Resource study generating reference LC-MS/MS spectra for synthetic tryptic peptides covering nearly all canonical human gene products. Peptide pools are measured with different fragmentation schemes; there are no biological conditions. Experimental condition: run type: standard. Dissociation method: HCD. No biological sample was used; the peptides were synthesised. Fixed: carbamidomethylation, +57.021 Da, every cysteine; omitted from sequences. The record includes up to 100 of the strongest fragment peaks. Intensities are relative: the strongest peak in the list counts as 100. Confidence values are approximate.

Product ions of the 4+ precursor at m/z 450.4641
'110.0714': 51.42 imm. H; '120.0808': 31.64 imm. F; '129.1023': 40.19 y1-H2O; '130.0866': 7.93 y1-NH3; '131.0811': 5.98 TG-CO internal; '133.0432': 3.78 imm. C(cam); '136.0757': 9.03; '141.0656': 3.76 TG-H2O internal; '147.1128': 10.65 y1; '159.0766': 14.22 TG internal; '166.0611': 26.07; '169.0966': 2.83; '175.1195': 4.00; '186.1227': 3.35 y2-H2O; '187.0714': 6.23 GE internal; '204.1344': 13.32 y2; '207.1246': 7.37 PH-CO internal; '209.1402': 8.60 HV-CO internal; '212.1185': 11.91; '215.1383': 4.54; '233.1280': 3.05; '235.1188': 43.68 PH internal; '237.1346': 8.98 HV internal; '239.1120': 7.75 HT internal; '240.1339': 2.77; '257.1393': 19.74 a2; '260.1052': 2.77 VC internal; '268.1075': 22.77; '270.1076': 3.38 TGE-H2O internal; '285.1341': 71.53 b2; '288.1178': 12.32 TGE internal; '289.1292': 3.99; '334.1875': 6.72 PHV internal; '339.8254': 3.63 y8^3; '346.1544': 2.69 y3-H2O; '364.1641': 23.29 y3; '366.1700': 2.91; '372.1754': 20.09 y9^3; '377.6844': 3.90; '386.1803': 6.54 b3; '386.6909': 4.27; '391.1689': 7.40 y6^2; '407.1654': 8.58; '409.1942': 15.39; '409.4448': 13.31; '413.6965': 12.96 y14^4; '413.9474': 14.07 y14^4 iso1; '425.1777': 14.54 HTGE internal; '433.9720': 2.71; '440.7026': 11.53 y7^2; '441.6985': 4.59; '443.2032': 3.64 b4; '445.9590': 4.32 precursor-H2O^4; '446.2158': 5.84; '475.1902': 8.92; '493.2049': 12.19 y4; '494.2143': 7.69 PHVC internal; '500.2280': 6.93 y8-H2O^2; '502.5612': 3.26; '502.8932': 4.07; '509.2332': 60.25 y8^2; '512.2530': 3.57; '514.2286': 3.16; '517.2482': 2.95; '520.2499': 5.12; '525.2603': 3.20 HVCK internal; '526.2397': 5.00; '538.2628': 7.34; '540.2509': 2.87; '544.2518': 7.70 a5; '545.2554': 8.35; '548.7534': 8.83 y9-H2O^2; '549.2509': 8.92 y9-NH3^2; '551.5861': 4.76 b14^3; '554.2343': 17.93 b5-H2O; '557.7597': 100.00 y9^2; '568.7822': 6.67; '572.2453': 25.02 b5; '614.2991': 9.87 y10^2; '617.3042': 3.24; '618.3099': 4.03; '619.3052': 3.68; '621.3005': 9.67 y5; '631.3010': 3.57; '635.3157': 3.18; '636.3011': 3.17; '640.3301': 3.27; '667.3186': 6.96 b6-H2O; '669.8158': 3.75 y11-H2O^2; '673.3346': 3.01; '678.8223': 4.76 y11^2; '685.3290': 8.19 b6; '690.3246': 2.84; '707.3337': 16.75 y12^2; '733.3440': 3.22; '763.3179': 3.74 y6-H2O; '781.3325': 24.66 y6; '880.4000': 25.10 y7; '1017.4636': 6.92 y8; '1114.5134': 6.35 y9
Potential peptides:
- FHTGEIPHVCKECGK - 99%
Modified residues: only the fixed ones | Formula: C77H119N23O23S2 | Precursor mass error: -1.0 ppm | Neutral mass: 1797.827 Da | Residues whose order the peaks leave open: none